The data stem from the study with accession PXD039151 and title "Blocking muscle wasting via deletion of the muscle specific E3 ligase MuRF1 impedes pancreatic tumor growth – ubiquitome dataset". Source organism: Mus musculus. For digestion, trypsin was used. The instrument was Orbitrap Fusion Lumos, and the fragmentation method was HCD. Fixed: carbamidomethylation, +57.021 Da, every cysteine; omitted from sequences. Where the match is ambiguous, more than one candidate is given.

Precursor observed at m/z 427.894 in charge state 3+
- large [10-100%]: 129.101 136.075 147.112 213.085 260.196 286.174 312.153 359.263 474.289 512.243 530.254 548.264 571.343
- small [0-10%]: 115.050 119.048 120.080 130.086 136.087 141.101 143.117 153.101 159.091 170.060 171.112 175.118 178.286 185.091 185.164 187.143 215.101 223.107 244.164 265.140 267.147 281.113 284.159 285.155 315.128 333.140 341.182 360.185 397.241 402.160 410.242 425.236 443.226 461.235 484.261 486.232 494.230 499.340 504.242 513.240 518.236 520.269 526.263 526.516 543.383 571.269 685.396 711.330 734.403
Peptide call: KSSGTSYPDVLK, 0.99
Mods: none | Monoisotopic mass: 1280.6612 Da | Matched intensity: 73% | Bonds covered: 8 of 11 | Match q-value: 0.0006 | Measured neutral mass: 1280.660 Da | Peptide ends: one end was not made by the enzyme
Annotated peaks: 129.101 [y1-H2O]; 130.086 [y1-NH3]; 136.075 [immonium Y]; 147.112 [y1]; 185.091 [internal PD-CO]; 213.085 [internal PD]; 215.101 [internal DV]; 260.196 [y2]; 285.155 [b3-H2O]; 286.174 [y5++]; 312.153 [internal PDV]; 333.140 [internal SSGT]; 359.263 [y3]; 360.185 [b4]; 425.236 [internal PDVL]; 443.226 [b5-H2O]; 461.235 [b5]; 474.289 [y4]; 520.269 [a6]; 530.254 [b6-H2O]; 548.264 [b6]; 571.343 [y5]; 711.330 [b7]; 734.403 [y6]